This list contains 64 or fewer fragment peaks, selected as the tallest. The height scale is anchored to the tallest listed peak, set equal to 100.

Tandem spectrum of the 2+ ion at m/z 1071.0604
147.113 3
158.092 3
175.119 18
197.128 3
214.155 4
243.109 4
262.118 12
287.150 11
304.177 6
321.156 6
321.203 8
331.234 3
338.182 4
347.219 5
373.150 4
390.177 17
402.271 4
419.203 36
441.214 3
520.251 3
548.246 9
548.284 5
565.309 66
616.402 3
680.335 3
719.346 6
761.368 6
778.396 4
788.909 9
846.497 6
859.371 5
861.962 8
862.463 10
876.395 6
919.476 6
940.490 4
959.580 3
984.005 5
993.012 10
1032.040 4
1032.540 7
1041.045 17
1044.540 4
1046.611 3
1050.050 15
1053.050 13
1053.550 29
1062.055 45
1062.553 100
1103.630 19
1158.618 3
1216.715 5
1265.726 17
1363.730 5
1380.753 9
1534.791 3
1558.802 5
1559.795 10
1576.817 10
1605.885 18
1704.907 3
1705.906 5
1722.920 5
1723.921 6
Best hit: FRDEGRDVLLFIDNIYR
Confidence in the match: very high
PTMs: none
Theoretical neutral mass: 2140.1065 Da
Intensity explained: 65%
Protein match: ATP synthase subunit beta (atpD, B6EHG4)
Taxon: Aliivibrio salmonicida
Peak labels:
158.092 y(1)-NH3
175.119 y(1)
287.150 b(2)-NH3
304.177 b(2)
321.156 y(2)-NH3
338.182 y(2)
419.203 b(3)
520.251 a(4)
548.246 b(4)
548.284 y(4)-NH3
565.309 y(4)
680.335 y(5)
761.368 b(6)
788.909 b(13)²⁺
859.371 b(7)-NH3
861.962 y(14)²⁺
862.463 y(14)²⁺ M+1
876.395 b(7)
919.476 y(15)²⁺
940.490 y(7)
984.005 b(16)²⁺
1062.055 parent-H2O²⁺
1062.553 parent-NH3²⁺
1265.726 y(10)
1363.730 y(11)-NH3
1380.753 y(11)
1558.802 b(13)-H2O
1559.795 b(13)-NH3
1576.817 b(13)
1704.907 y(14)-H2O
1705.906 y(14)-H2O M+1
1722.920 y(14)
1723.921 y(14) M+1

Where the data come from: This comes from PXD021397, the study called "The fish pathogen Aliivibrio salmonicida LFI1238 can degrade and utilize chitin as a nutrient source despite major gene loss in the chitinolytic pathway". Species sampled: Aliivibrio salmonicida LFI1238. Sample conditions: strain: LFI1238; medium: minimal medium with 1% beta-chitin as sole carbon source; time: mid-exponential phase. Protein cleavage by trypsin. Instrument: Q Exactive, HCD.